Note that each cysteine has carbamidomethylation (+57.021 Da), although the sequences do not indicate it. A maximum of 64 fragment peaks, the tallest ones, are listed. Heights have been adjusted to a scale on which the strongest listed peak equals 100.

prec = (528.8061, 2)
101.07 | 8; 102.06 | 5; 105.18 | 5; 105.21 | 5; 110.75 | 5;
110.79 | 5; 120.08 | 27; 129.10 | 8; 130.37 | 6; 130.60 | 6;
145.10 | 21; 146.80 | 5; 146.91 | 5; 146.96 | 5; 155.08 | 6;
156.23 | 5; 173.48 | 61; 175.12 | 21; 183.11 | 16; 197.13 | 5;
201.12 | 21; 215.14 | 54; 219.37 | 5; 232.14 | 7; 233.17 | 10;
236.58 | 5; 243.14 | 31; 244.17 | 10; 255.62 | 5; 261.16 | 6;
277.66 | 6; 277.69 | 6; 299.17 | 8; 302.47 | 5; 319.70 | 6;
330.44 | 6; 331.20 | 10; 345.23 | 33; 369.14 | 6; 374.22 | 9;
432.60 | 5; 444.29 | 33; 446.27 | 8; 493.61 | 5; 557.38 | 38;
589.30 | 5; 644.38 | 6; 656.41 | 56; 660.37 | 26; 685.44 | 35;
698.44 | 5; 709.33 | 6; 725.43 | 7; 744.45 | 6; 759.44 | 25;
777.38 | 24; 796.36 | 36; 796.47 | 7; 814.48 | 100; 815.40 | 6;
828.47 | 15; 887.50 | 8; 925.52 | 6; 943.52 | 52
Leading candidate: IEEQLVGIR
Reliability: 99%
Other contenders: none in contention
Error: +0.1 ppm
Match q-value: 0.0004
Source protein: Methyltransferase small (DVU_2209, Q729Y8)
Organism: Nitratidesulfovibrio vulgaris
Stretches of unproven order: G7-I8
Interpreted peaks: imm. Q at 101.07, imm. E at 102.06, y1 at 175.12, a2 at 215.14, b2 at 243.14, y3 at 345.23, y4 at 444.29, y5 at 557.38, y6 at 685.44, y7-18 at 796.47, y7 at 814.48, y8-18 at 925.52, y8 at 943.52
Apparently also in the isolation window: LGQVSVIEGR, 2+, precursor 529.30. Ions: y2 at 232.14, b3 at 299.17, y6 at 660.37, y7 at 759.44, y8 at 887.50

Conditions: Source organism: Nitratidesulfovibrio vulgaris str. Hildenborough. The sample: strain: Hildenborough DSM 644; material: whole cell pellet; treatment: no sulfamethoxazole; dose: 0 µM; medium: hydrogen, acetate, sulfate; time: day 31, late stationary phase; extract: tryptic digest of crude extract. Cleavage enzyme: trypsin. Instrument: Orbitrap Fusion; fragmentation: HCD.